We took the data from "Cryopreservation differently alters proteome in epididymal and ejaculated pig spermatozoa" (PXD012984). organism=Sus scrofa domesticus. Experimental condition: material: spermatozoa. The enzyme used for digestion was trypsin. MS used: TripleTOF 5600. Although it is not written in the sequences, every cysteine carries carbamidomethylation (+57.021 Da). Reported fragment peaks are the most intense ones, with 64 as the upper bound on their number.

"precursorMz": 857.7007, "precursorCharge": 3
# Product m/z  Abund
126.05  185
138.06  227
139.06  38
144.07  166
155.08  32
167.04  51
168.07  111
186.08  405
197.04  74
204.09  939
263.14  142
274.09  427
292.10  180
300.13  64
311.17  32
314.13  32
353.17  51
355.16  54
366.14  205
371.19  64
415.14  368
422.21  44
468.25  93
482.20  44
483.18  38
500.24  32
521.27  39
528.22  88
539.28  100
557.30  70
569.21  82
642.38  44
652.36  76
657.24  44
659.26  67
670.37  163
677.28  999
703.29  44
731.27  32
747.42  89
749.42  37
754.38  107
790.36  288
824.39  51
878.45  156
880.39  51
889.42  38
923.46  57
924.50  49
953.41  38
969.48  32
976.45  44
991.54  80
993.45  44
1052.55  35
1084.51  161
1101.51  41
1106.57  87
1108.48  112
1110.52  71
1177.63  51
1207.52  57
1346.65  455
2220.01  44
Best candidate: EGLASVLPSDDPF plus O-linked sugar of composition HexNAc3Hex2NeuAc1 (+1224.439 Da), site not determined (0.90)
Precursor neutral mass: 2570.080 Da
Labelled peaks: 263.14 is y2 +PF, 677.28 is y6, 790.36 is y7 +L, 889.42 is y8 +V, 976.45 is y9 +S, 371.19 is b4, 557.30 is b6 +SV, 670.37 is b7 +L, 969.48 is b10 +PSD, 1084.51 is b11 +D, 659.26 is y6-H2O, 539.28 is b6-H2O, 652.36 is b7-H2O, 749.42 is b8-H2O, 642.38 is a7, 138.06 is ox HexNAc fragment, 144.07 is ox HexNAc fragment, 168.07 is ox HexNAc-2H2O, 186.08 is ox HexNAc-H2O, 204.09 is ox HexNAc, 274.09 is ox NeuAc-H2O, 292.10 is ox NeuAc, 366.14 is ox HexHexNAc, 657.24 is ox HexHexNAcNeuAc, 1346.65 is Y0, 415.14 is int. PSDD